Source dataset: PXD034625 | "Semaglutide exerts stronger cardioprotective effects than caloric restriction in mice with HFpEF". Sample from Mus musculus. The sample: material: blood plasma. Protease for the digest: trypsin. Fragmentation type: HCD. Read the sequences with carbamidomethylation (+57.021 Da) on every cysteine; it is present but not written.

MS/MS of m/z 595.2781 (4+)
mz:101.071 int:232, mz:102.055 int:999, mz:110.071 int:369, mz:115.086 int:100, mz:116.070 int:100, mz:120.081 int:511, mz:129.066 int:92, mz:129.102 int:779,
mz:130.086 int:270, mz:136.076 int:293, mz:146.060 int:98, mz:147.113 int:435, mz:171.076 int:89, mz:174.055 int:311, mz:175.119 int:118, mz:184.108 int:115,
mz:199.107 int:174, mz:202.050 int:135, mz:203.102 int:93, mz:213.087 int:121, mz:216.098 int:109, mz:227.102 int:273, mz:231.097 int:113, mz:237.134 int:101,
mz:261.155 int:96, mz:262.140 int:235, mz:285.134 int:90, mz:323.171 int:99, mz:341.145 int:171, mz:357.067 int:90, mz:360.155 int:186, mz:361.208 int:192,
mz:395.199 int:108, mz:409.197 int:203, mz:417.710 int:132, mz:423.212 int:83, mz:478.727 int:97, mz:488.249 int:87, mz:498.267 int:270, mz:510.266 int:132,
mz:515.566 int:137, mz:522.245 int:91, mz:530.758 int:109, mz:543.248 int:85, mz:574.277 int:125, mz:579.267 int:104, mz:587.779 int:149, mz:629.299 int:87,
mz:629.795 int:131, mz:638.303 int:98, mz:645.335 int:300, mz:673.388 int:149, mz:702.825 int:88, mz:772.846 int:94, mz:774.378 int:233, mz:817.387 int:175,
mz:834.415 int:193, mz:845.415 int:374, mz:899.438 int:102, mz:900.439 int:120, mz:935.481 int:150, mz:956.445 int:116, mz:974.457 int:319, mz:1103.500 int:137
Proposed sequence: W(diox)KKPFDPENTEEAEFHVDK [90%]
PTMs: dioxidation on W1
Molecular formula: C107H152N26O36
Error: -1.2 ppm
Cleavages seen: 12 of 18
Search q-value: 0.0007
From protein: Alpha-1-antitrypsin 1-2 (Serpina1b, P22599)
Organism: Mus musculus
Order not fixed by the main ion series: W1-D6, P7-E8
Ions assigned:
y1: 147.113
y2: 262.140
y3: 361.208
y4: 498.267
y5: 645.335
y5++: 323.171
y6: 774.378
y7: 845.415
y7++: 423.212
y8: 974.457
y9: 1103.500
y13++: 772.846
y13+++: 515.566
b6: 834.415
b6++: 417.710
b8++: 530.758
b9++: 587.779
b10++: 638.303
b11++: 702.825
y1-H2O: 129.102
y1-NH3: 130.086
y8-H2O: 956.445
y8-H2O++: 478.727
y9-H2O++: 543.248
b6-NH3: 817.387
b6-NH3++: 409.197
b8-NH3++: 522.245
b9-NH3++: 579.267
b10-H2O++: 629.299
b10-NH3++: 629.795
internal-PE-CO: 199.107
internal-TE-CO: 203.102
internal-DP: 213.087
internal-NT: 216.098
internal-PE: 227.102
internal-TE: 231.097
internal-HV: 237.134
internal-FH: 285.134
internal-PEN: 341.145
internal-PFD: 360.155
internal-KPFD: 488.249
immonium E: 102.055
immonium H: 110.071
immonium F: 120.081